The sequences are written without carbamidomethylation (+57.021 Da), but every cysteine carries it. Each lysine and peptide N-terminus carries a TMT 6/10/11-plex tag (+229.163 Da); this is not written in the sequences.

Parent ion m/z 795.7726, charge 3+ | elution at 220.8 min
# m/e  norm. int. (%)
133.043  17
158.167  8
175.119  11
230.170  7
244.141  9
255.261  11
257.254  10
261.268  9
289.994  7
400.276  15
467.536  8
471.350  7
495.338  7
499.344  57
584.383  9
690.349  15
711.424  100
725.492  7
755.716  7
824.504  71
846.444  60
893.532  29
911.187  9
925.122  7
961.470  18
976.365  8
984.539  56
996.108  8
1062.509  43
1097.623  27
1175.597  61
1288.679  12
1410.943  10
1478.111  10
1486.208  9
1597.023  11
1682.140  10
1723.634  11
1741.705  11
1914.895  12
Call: LGVPDICLILTDGVSNINSR
Posterior probability: 0.99
Mods: only the fixed ones
Share of listed intensity explained: 72%
Bonds covered: 12 of 19
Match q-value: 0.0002
From protein: Collagen, type VI, alpha (MGAL_10B022863, A0A8B6H779)
Location: 2599-2618
Measured neutral mass: 2384.296 Da
Order not fixed by the main ion series: L1-G2, P4-D5, G13-V14, S15-S19
Fragment ions:
- y_1, 175.119
- y_6, 690.349
- y_8, 846.444
- y_9, 961.470
- y_10, 1062.509
- y_11, 1175.597
- y_12, 1288.679
- b_2, 400.276
- b_3, 499.344
- b_5, 711.424
- b_6, 824.504
- b_7, 984.539
- b_8, 1097.623
- y_2-H2O, 244.141
- a_3, 471.350
- imm(C(cam)), 133.043
- intact tag, 230.170

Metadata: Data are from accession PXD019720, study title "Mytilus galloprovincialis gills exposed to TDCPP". The analysed material came from Mytilus galloprovincialis. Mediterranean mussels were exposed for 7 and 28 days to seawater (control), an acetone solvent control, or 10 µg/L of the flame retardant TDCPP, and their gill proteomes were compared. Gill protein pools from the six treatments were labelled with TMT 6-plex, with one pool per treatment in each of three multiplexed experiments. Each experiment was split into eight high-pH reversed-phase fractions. Sample conditions: run type: fraction series; material: gills; mixed conditions: control, solvent control (acetone) and TDCPP 10 µg/L at 7 and 28 days; extract: high pH reversed-phase peptide fraction; fraction: fraction 7. Cleaved with trypsin. The mass spectrometer was LTQ Orbitrap Elite.